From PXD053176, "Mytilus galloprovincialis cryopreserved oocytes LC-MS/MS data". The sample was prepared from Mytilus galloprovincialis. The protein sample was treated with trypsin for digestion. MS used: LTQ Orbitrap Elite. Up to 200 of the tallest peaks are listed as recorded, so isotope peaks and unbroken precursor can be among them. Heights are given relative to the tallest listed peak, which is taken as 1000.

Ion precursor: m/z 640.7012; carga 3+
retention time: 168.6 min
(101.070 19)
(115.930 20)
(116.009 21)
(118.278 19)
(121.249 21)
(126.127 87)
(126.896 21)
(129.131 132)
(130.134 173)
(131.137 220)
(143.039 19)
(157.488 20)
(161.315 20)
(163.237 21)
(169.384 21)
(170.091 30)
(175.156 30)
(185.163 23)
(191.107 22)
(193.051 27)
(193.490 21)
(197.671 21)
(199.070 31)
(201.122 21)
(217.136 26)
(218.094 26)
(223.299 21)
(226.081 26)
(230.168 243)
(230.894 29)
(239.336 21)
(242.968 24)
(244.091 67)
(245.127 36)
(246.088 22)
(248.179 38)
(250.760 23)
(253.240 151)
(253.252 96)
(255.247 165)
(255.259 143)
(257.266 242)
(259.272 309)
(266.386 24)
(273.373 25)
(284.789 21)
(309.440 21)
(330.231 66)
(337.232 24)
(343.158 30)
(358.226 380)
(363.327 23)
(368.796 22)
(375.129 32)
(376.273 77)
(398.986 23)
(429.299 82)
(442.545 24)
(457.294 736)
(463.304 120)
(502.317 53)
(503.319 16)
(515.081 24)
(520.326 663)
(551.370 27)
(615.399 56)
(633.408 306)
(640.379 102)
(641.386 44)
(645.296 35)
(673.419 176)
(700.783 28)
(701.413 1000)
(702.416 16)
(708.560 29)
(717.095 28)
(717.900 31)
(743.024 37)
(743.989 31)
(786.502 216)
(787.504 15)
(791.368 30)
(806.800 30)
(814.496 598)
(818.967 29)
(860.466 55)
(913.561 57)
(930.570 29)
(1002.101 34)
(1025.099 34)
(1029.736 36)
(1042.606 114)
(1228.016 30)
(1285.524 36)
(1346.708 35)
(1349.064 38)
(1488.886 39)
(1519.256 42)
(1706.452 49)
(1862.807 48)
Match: (tmt)-QVPFIVENMLGSK(tmt)
Confidence: 99%
Other candidates: none
Formula: C82[13C]8H148N18[15N]2O23S | Monoisotopic mass: 1919.0956 Da | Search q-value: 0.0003
Matched peaks: 701.41 is b4, 457.29 is b2, 520.33 is y3, 814.50 is b5, 358.23 is b1, 633.41 is y4, 230.17 is whole tag, 131.14 is reporter, 786.50 is a5, 673.42 is a4, 130.13 is reporter, 129.13 is reporter, 463.30 is y2, 1042.61 is b7, 126.13 is reporter, 429.30 is a2, 376.27 is y1, 244.09 is internal EN, 330.23 is a1, 913.56 is b6, 615.40 is y4-H2O, 502.32 is y3-H2O, 245.13 is internal PF, 375.13 is internal ENM, 343.16 is internal VEN, 226.08 is internal EN-H2O, 218.09 is internal NM-CO, 246.09 is internal NM, 101.07 is Q immonium, 702.42 is b4 13C, 503.32 is y3-H2O 13C, 787.50 is a5 13C